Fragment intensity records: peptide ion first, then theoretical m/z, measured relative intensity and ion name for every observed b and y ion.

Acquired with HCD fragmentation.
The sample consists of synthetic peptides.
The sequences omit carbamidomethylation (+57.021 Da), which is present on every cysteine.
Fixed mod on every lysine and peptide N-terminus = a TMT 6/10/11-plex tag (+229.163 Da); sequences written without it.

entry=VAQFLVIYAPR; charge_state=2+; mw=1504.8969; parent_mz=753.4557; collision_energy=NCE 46
# m/z (Th)	int	annotation
175.1190	34.0	y1
272.1717	34.0	y2
329.2386	51.0	b1
343.2088	13.0	y3
400.2757	37.0	b2
506.2722	13.0	y4
528.3343	79.0	b3
589.3400	1.0	y10 2+
619.3562	10.0	y5
675.4027	100.0	b4
718.4246	7.0	y6
788.4868	77.0	b5
831.5087	6.0	y7
887.5552	36.0	b6
978.5771	6.0	y8
1000.6393	6.0	b7
1106.6357	3.0	y9
1177.6729	11.0	y10
END

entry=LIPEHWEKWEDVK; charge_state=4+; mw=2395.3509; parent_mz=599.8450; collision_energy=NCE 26
# m/z (Th)	int	annotation
376.2757	10.0	y1
410.2499	40.0	b5 2+
456.3383	18.0	b2
475.3441	12.0	y2
497.9623	22.0	b8 3+
503.2896	14.0	b6 2+
526.6291	4.0	y8 3+
559.9888	10.0	b9 3+
567.8109	12.0	b7 2+
572.3154	22.0	y9 3+
590.3711	16.0	y3
603.0029	28.0	b10 3+
631.8791	30.0	y6 2+
641.3453	16.0	b11 3+
674.3681	6.0	b12 3+
682.4337	50.0	b4
696.4004	60.0	y7 2+
719.4137	14.0	y4
746.4398	2.0	b8 2+
789.4401	100.0	y8 2+
819.4926	16.0	b5
857.9695	6.0	y9 2+
905.4930	14.0	y5
961.5143	2.0	b11 2+
END

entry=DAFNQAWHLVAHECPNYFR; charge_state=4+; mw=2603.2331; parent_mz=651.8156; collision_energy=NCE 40
# m/z (Th)	int	annotation
175.1190	48.0	y1
322.1874	12.0	y2
345.1971	39.0	b1
348.6768	6.0	y5 2+
416.2343	100.0	b2
485.2507	14.0	y3
561.7429	13.0	y8 2+
563.3027	77.0	b3
597.2615	6.0	y9 2+
599.2936	24.0	y4
600.2934	55.0	b8 2+
656.8354	19.0	b9 2+
677.3456	63.0	b4
696.3464	90.0	y5
706.3696	18.0	b10 2+
741.8882	16.0	b11 2+
805.4042	39.0	b5
856.3770	45.0	y6
876.4413	50.0	b6
985.4196	32.0	y7
1062.5206	23.0	b7
1122.4785	9.0	y8
1193.5156	14.0	y9
1292.5841	15.0	y10
END

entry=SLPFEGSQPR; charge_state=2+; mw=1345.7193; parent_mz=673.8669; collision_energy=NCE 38
# m/z (Th)	int	annotation
175.1190	12.0	y1
272.1717	28.0	y2
317.2022	100.0	b1
400.2303	3.0	y3
430.2863	62.0	b2
459.2274	2.0	y8 2+
487.2623	3.0	y4
527.3391	2.0	b3
544.2838	32.0	y5
803.4501	9.0	b5
820.3948	5.0	y7
860.4716	5.0	b6
917.4476	37.0	y8
947.5035	6.0	b7
1030.5316	7.0	y9
1075.5621	4.0	b8
END

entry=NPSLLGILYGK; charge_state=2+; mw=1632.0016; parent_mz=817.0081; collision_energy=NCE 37
# m/z (Th)	int	annotation
344.2131	100.0	b1
376.2757	18.0	y1
433.2972	42.0	y2
441.2659	7.0	b2
528.2979	27.0	b3
596.3605	45.0	y3
641.3820	36.0	b4
645.4052	2.0	y10 2+
709.4446	44.0	y4
754.4661	25.0	b5
811.4875	31.0	b6
822.5287	11.0	y5
879.5501	44.0	y6
924.5716	24.0	b7
992.6342	24.0	y7
1037.6556	15.0	b8
1105.7183	8.0	y8
1192.7502	5.0	y9
1200.7190	5.0	b9
1257.7405	2.0	b10
1289.8031	31.0	y10
END